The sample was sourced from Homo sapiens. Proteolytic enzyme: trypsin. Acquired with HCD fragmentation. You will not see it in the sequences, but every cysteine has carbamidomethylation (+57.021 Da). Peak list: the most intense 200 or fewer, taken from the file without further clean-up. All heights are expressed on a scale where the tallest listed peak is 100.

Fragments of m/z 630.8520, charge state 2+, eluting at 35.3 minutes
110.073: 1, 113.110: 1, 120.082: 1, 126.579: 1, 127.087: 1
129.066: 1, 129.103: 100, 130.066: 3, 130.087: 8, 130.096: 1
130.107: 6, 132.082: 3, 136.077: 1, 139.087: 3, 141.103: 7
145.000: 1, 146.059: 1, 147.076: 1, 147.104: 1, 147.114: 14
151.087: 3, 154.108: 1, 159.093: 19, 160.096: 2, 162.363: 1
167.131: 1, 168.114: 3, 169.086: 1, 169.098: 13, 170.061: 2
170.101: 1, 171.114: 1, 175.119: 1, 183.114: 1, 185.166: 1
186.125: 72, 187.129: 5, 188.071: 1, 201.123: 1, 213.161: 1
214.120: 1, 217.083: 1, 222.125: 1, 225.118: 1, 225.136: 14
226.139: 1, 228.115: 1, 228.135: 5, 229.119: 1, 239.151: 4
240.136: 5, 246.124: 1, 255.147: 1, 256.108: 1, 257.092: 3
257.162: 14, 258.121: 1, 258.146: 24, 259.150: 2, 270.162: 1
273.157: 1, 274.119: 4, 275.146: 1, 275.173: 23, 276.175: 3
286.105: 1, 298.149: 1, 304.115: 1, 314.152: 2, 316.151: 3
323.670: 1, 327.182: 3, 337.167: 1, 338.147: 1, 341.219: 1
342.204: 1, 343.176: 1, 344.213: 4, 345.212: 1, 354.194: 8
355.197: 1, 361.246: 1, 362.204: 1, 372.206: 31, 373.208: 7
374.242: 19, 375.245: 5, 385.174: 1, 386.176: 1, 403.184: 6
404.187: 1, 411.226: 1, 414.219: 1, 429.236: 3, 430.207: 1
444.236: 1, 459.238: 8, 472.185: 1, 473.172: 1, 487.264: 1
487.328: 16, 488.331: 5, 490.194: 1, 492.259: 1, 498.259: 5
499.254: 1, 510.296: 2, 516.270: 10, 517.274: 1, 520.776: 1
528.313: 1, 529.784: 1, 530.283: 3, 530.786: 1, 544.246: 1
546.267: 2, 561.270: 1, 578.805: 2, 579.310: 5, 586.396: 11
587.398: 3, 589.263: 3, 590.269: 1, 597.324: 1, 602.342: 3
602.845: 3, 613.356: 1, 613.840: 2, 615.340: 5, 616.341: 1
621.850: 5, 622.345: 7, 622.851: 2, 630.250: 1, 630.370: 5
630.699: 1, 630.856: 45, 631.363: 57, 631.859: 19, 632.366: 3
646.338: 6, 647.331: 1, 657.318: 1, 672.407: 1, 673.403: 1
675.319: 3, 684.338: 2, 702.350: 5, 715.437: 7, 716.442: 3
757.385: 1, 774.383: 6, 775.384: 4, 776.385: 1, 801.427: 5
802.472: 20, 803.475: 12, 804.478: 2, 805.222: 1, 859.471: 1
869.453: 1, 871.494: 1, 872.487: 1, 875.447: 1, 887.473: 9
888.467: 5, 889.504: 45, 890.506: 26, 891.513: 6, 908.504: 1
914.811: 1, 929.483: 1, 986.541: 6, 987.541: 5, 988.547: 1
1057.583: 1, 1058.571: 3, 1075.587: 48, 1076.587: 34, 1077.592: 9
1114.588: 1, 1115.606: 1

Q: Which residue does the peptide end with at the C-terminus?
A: Lysine, written K.

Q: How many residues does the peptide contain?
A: 11 residues long.

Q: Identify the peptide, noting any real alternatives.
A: GKWSSEVLVQK
Estimated confidence: 99%

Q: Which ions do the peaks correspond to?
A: y1-H2O (129.10) | y1-NH3 (130.09) | y1 (147.11) | imm W (159.09) | imm W isotope (160.10) | b2-H2O (168.11) | b2-NH3 (169.10) | b2-NH3 isotope (170.10) | internal VL-CO (185.17) | b2 (186.13) | b2 isotope (187.13) | internal EV-CO (201.12) | internal VL (213.16) | internal SE (217.08) | internal VQ (228.14) | internal EV (229.12) | internal WS-CO (246.12) | internal WS-H2O (256.11) | y2-H2O (257.16) | y2-NH3 (258.15) | y2-NH3 isotope (259.15) | internal WS (274.12) | y2 (275.17) | y2 isotope (276.18) | internal SSE-H2O (286.11) | internal SSE (304.12) | internal SEV (316.15) | internal LVQ (341.22) | internal EVL (342.20) | a3 (344.21) | b3-H2O (354.19) | b3-H2O isotope (355.20) | b3 (372.21) | b3 isotope (373.21) | y3 (374.24) | y3 isotope (375.25) | internal SSEV (403.18) | internal SSEV isotope (404.19) | internal SEVL (429.24) | b8^2+ (444.24) | b4 (459.24) | y4 (487.33) | y4 isotope (488.33) | internal WSSE (490.19) | y9-NH3^2+ (529.78) | b5 (546.27) | y5 (586.40) | y5 isotope (587.40) | y10^2+ (602.34) | y10^2+ isotope (602.85) | p-H2O^2+ (621.85) | p-NH3^2+ (622.35) | p-NH3^2+ isotope (622.85) | p^2+ (630.86) | p^2+ isotope (631.36) | p^2+ 2nd isotope (631.86) | p^2+ 3rd isotope (632.37) | b6 (675.32) | y6 (715.44) | y6 isotope (716.44) | b7 (774.38) | b7 isotope (775.38) | b7 2nd isotope (776.39) | y7 (802.47) | y7 isotope (803.48) | y7 2nd isotope (804.48) | a8 (859.47) | b8-H2O (869.45) | y8-H2O (871.49) | y8-NH3 (872.49) | b8 (887.47) | y8 (889.50) | y8 isotope (890.51) | y8 2nd isotope (891.51) | b9 (986.54) | b9 isotope (987.54) | b9 2nd isotope (988.55) | y9-H2O (1057.58) | y9 (1075.59) | y9 isotope (1076.59) | y9 2nd isotope (1077.59) | b10 (1114.59)

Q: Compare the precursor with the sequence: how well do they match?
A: Calculated m/z: 630.8510; error: +1.6 ppm.

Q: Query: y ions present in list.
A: y1, y2, y3, y4, y5, y6, y7, y8, y9 and y10.

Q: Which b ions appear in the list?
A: b2, b3, b4, b5, b6, b7, b8, b9 and b10.